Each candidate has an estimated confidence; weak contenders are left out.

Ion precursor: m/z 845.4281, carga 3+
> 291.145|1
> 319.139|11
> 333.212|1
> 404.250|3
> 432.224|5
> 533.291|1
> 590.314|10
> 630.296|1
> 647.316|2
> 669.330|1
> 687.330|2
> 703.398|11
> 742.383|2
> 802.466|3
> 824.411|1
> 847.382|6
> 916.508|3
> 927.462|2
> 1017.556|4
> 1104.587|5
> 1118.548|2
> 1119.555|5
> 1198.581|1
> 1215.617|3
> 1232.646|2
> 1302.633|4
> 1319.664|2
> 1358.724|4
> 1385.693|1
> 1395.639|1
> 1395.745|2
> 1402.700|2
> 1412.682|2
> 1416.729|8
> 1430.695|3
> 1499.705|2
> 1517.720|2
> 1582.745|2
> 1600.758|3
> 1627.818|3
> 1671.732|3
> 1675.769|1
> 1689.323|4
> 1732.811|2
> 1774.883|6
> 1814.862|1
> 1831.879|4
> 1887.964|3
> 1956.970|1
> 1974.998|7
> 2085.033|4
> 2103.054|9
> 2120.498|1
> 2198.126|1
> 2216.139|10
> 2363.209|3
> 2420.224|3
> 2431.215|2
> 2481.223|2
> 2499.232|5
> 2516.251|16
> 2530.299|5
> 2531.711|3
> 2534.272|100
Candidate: NGFIQSLKDDPSQSTNVLGEAK[Carboxymethyl]K (0.70) / NGFIQSLKDDPSQSTNVLGEAKK[Carboxymethyl] (0.05)
Explained peaks (top candidate): 333.212 y_2+ | 404.250 y_3+ | 533.291 y_4+ | 590.314 y_5+ | 703.398 y_6+ | 802.466 y_7+ | 916.508 y_8+ | 1017.556 y_9+ | 1104.587 y_10+ | 1232.646 y_11+ | 1416.729 y_13+ | 1774.883 y_16+ | 1887.964 y_17+ | 1974.998 y_18+ | 2103.054 y_19+ | 2216.139 y_20+ | 2363.209 y_21+ | 2420.224 y_22+ | 319.139 b_3+ | 432.224 b_4+ | 647.316 b_6+ | 1118.548 b_10+ | 1302.633 b_12+ | 1430.695 b_13+ | 1517.720 b_14+ | 1732.811 b_16+ | 1831.879 b_17+ | 1956.970 y_18-H2O+ | 2085.033 y_19-H2O+ | 2198.126 y_20-H2O+ | 742.383 b_7-H2O+ | 1198.581 b_11-NH3+ | 1412.682 b_13-H2O+ | 1499.705 b_14-H2O+ | 1600.758 b_15-H2O+ | 1814.862 b_17-NH3+ | 291.145 a_3+ | 1402.700 a_13+ | 2534.272 precursor+

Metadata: Species sampled: Homo sapiens. Sample conditions: strain: Caco-2; material: cells. Proteolytic enzyme: trypsin. Spectra were acquired on Q Exactive. The software merged each recognised isotope cluster into one peak at charge 1.